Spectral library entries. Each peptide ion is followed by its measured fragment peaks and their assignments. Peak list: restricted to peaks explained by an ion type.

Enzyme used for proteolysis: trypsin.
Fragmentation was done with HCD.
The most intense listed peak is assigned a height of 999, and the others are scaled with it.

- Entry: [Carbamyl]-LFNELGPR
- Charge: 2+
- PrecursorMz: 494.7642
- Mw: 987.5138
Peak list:
102.055 26 "imm(E)", 112.087 16 "imm(R-NH3)", 120.081 907 "imm(F)", 127.086 18 "int GP-CO", 129.102 919 "a1", 155.081 17 "int GP", 157.097 305 "b1", 158.092 20 "y1-NH3",
175.119 89 "y1", 216.098 30 "int NE-CO", 226.082 47 "int NE-H2O", 234.124 22 "int FN-CO", 244.093 100 "int NE", 255.145 129 "y2-NH3", 262.119 139 "int FN", 272.172 110 "y2",
304.165 30 "b2", 311.183 11 "y3-H2O", 312.167 176 "y3-NH3", 329.193 437 "y3", 357.176 17 "int NEL", 391.161 89 "int FNE", 401.182 23 "b3-NH3", 414.199 11 "int NELG",
418.207 25 "b3", 425.251 58 "y4-NH3", 442.277 465 "y4", 504.246 28 "int FNEL", 547.251 22 "b4", 553.311 63 "y5-H2O", 571.320 262 "y5", 667.352 26 "y6-H2O",
668.336 132 "y6-NH3", 685.363 960 "y6", 815.405 217 "y7-NH3", 832.432 999 "y7"
Estimated probability: 85%

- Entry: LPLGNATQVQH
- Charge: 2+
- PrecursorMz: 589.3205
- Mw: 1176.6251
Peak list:
101.071 144 "imm(Q)", 110.071 820 "imm(H)", 156.077 999 "y1", 172.071 56 "int GN", 183.149 724 "a2", 211.144 492 "b2", 228.135 60 "int QV", 230.114 69 "int TQ",
266.125 133 "y2-H2O", 267.109 274 "y2-NH3", 268.166 98 "int PLG", 284.136 126 "y2", 381.252 54 "b4", 382.208 91 "int PLGN", 383.204 142 "y3", 453.246 72 "int PLGNA",
511.265 54 "y4", 524.266 72 "y10-NH3²⁺", 532.778 442 "y10²⁺", 612.313 163 "y5", 683.347 82 "y6", 797.388 86 "y7", 836.402 70 "y8-H2O", 837.385 130 "y8-NH3",
854.412 521 "y8", 949.482 63 "y9-H2O", 967.495 309 "y9", 1064.543 56 "y10"
Estimated probability: 99%